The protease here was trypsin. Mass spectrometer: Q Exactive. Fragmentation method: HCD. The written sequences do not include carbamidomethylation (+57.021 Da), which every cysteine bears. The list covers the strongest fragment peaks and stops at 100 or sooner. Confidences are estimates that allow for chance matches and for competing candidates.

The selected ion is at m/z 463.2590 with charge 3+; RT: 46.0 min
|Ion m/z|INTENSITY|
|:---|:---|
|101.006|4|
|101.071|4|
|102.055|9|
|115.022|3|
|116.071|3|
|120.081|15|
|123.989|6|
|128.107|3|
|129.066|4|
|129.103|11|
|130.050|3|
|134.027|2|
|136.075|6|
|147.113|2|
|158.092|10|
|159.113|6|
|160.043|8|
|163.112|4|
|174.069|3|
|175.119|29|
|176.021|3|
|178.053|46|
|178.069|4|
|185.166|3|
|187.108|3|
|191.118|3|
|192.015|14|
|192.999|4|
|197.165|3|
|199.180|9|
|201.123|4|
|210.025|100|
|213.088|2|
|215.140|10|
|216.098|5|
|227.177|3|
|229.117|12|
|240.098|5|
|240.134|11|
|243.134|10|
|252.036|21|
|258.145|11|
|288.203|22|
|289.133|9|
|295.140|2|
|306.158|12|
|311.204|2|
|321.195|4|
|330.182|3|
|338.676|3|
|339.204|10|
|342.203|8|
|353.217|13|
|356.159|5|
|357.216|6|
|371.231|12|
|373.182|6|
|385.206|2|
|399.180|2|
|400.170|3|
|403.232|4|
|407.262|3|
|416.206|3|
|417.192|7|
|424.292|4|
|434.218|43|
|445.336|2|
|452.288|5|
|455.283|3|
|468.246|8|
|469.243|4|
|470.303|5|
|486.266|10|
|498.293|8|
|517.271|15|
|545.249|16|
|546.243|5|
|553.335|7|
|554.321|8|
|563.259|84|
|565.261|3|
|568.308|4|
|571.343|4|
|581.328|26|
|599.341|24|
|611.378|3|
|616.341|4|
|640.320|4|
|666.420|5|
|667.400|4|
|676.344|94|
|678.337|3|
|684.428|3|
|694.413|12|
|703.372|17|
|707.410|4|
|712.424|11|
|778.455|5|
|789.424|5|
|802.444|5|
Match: EKVELILEQMR (prob. 99%)
PTMs: none
Elemental formula: C60H106N16O19S
Calculated mass: 1386.7541 Da
Mass error: +0.8 ppm
Explained intensity: 50%
Residues the ladder does not order: E1-K2, E4-L5
Identified fragments:
immonium Q 101.071
a(1) 102.055
y(1)-17 158.092
y(1) 175.119
internal-LI-28 199.180
internal-VE-28 201.123
internal-EL-28 215.140
internal-LI 227.177
internal-VE 229.117
b(2)-18 240.134
internal-EL 243.134
b(2) 258.145
y(2)-17 289.133
y(2) 306.158
y(5)(2+) 338.676
b(3)-18 339.204
internal-VEL 342.203
b(3) 357.216
y(3)-18 416.206
y(3)-17 417.192
y(3) 434.218
internal-VELI 455.283
b(4)-18 468.246
y(4)-18 545.249
y(4) 563.259
a(5) 571.343
b(5)-18 581.328
b(5) 599.341
y(5) 676.344
a(6) 684.428
b(6)-18 694.413
b(6) 712.424
y(6) 789.424